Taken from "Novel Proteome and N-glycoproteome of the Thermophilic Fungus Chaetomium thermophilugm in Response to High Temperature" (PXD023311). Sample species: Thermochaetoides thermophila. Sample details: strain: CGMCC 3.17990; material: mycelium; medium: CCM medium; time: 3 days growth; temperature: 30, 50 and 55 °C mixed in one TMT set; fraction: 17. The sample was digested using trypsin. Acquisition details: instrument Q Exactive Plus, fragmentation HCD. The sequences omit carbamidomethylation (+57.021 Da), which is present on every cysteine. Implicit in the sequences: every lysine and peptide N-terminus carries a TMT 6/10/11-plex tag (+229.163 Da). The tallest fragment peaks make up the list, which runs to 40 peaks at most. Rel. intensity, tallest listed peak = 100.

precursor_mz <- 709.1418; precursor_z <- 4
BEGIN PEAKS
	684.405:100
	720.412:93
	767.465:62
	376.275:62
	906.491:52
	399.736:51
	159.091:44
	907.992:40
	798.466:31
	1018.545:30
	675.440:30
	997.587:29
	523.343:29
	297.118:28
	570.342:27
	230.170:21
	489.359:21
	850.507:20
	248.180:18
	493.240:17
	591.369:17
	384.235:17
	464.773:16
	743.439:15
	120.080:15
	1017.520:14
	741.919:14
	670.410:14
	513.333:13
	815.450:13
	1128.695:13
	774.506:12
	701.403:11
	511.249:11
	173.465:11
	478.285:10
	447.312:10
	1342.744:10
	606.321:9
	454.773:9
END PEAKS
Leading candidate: TFIEWIGQFDPKDPSTHK
Confidence in the match: very high, 99%
Modified residues: only the fixed ones
Intensity explained: 60%
Bond coverage: 11 of 17
Protein: Rab GDP dissociation inhibitor (CTHT_0029670, G0S8F2)
Residues whose order the peaks leave open: T1-F2, G7-Q8, P11-D13, P14-T16
Peaks accounted for:
- 120.080: immonium F
- 159.091: immonium W
- 230.170: whole tag
- 376.275: y1
- 399.736: y5 2+
- 478.285: b2
- 513.333: y2
- 570.342: int(DPK)
- 591.369: b3
- 684.405: y8 2+
- 720.412: b4
- 741.919: y9 2+
- 798.466: y5
- 815.450: y10 2+
- 906.491: b5
- 907.992: y12 2+
- 1018.545: b13 2+